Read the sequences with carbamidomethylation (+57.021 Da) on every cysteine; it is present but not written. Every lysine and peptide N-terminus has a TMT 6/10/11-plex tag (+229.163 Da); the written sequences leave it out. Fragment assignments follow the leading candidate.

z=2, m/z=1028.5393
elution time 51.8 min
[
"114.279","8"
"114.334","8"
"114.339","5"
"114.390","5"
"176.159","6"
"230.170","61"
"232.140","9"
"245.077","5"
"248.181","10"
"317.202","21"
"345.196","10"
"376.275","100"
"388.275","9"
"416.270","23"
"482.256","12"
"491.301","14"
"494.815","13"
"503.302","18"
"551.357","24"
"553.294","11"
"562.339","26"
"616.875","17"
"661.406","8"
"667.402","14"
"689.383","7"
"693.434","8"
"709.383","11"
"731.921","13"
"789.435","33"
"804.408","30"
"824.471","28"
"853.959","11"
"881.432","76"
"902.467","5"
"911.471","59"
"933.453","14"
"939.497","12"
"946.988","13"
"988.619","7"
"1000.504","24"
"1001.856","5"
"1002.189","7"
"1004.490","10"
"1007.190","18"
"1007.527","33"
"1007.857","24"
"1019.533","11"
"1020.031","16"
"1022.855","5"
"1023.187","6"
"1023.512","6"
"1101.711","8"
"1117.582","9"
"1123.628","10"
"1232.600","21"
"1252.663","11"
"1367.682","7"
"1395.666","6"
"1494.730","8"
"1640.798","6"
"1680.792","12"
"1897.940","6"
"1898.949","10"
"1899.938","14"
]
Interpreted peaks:
- 230.170: cleaved tag
- 245.077: DE internal
- 317.202: b1
- 376.275: y1
- 388.275: a2
- 416.270: b2
- 491.301: y2
- 503.302: b3
- 562.339: y3
- 661.406: y4
- 689.383: b4
- 804.408: b5
- 824.471: y5
- 933.453: b6
- 939.497: y6
- 1004.490: b7
- 1019.533: parent-H2O(2+)
- 1020.031: parent-H2O(2+)+i
- 1123.628: y8
- 1232.600: b9
- 1252.663: y9
- 1367.682: y10
- 1395.666: b10
- 1494.730: b11
- 1640.798: y12
- 1680.792: b13
Match: SVSWDEALDYVADK
How sure: 0.99
Formula: C87[13C]8H144N18[15N]2O30
Theoretical neutral mass: 2055.0566 Da
Precursor error: +3.6 ppm
Cleavages seen: 13 of 13

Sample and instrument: The sample was sourced from Oceanidesulfovibrio marinus. Sample conditions: run type: fraction series; strain: CS1; material: cells. Protease used: trypsin. MS2 spectra: HCD, acquired on Q Exactive Plus.